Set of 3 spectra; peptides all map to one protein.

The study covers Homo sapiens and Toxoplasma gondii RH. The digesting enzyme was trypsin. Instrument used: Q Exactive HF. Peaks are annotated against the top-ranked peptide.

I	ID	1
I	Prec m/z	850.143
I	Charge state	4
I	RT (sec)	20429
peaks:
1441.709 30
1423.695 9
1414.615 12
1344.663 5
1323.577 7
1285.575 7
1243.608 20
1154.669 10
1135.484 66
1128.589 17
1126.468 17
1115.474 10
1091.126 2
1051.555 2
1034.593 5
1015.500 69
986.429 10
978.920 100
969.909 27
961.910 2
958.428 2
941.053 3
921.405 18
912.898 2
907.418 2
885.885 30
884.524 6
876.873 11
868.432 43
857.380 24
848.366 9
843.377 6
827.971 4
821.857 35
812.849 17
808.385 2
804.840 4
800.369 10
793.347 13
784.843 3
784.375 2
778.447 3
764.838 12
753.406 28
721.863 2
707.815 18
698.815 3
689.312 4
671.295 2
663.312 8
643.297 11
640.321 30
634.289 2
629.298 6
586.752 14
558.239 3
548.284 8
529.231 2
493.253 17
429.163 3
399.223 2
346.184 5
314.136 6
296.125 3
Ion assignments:
  296.125 int. DPT-H2O
  314.136 int. DPT
  346.184 y4+
  429.163 int. DPTD
  493.253 y5+
  529.231 b14+++
  548.284 b4+
  558.239 b9++
  586.752 b10++
  634.289 b11-H2O++
  640.321 y6+
  643.297 b11++
  663.312 b5+
  689.312 int. PTDIFD
  698.815 b12-H2O++
  707.815 b12++
  753.406 y7+
  764.838 b13++
  784.843 b14-NH3++
  793.347 b14++
  800.369 b6+
  812.849 b15-H2O++
  821.857 b15++
  848.366 b16-H2O++
  857.380 b7+
  868.432 y8+
  876.873 b17-H2O++
  885.885 b17++
  912.898 b18-NH3++
  921.405 b18++
  969.909 b19-H2O++
  978.920 b19++
  986.429 b8+
  1015.500 y9+
  1115.474 b9+
  1126.468 b22-H2O++
  1128.589 y10+
  1135.484 b22++
  1243.608 y11+
  1285.575 b11+
  1344.663 y12+
  1414.615 b12+
  1423.695 y13-H2O+
  1441.709 y13+
Ranked matches:
#1 RIYDDHGEEGLENGGAGADPTDIFDLFFGGGR (0.99)

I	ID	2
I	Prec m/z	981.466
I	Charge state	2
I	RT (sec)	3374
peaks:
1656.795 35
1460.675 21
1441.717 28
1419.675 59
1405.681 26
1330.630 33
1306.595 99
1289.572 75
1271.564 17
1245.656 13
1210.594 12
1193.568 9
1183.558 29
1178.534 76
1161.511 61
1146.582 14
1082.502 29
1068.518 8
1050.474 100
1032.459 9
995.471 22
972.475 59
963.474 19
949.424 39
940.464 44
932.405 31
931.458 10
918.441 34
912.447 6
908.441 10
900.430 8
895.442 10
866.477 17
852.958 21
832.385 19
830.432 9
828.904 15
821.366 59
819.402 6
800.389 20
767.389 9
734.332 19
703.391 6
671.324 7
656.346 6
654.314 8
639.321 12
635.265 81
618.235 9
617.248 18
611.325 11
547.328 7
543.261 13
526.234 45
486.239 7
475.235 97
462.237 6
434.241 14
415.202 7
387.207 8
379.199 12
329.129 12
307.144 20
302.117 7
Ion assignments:
  302.117 int. GPM(+15.99)
  307.144 y2+
  329.129 int. C(+57.02)PA
  379.199 b4-NH3+
  415.202 int. IGPM(+15.99)
  475.235 y4+
  486.239 int. PM(+15.99)IQ
  526.234 b5-NH3+
  543.261 b5+
  618.235 y5-NH3+
  635.265 y5+
  639.321 b6-NH3+
  656.346 b6+
  734.332 y6+
  800.389 y14-CH4SO++
  821.366 y7+
  832.385 y14++
  895.442 b8-NH3+
  908.441 y16-H2O++
  932.405 y8-NH3+
  949.424 y8+
  1032.459 y9-H2O+
  1050.474 y9+
  1161.511 y10-NH3+
  1178.534 y10+
  1210.594 b11-H2O+
  1289.572 y11-NH3+
  1306.595 y11+
  1419.675 y12+
  1656.795 y15-CH4SO+
Ranked matches:
#1 QIGPM(+15.99)IQQTQSVC(+57.02)PAC(+57.02)K (0.99)

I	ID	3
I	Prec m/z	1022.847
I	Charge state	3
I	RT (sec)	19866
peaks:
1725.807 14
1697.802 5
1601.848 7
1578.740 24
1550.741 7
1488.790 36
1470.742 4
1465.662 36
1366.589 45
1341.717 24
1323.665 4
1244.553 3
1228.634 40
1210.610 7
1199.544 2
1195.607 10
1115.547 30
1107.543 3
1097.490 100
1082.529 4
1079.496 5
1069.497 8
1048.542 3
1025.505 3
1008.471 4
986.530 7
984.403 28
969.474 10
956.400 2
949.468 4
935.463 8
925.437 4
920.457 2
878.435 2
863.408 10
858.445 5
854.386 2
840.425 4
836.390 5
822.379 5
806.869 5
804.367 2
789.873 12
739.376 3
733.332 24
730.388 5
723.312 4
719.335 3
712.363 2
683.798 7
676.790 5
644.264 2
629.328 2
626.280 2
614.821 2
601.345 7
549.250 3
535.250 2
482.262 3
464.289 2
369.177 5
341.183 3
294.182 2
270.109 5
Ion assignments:
  270.109 int. PGD
  294.182 y2+
  369.177 int. PGDV
  464.289 y4+
  482.262 int. PGDVI
  549.250 b10++
  601.345 y5+
  614.821 y10++
  626.280 b12++
  629.328 int. PGDVIF
  644.264 b6+
  683.798 b13++
  723.312 b7-H2O+
  730.388 y6+
  733.332 b14++
  789.873 b15++
  858.445 y7+
  863.408 b16++
  969.474 y8-NH3+
  984.403 b9+
  1069.497 a10+
  1097.490 b10+
  1115.547 y9+
  1228.634 y10+
  1341.717 y11+
  1366.589 b13+
  1465.662 b14+
  1488.790 y12+
  1550.741 a15+
  1578.740 b15+
  1725.807 b16+
Ranked matches:
#1 GDADERPNEIPGDVIFILEQQEHAVFK (0.99)

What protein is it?
DnaJ domain-containing protein (BN1205_095340, A0A125YKU7, Toxoplasma gondii).

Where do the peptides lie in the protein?
RIYDDHGEEGLENGGAGADPTDIFDLFFGGGR (84-115), QIGPMIQQTQSVCPACK (186-202), GDADERPNEIPGDVIFILEQQEHAVFK (247-273).

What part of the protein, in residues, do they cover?
76/426 residues (18%).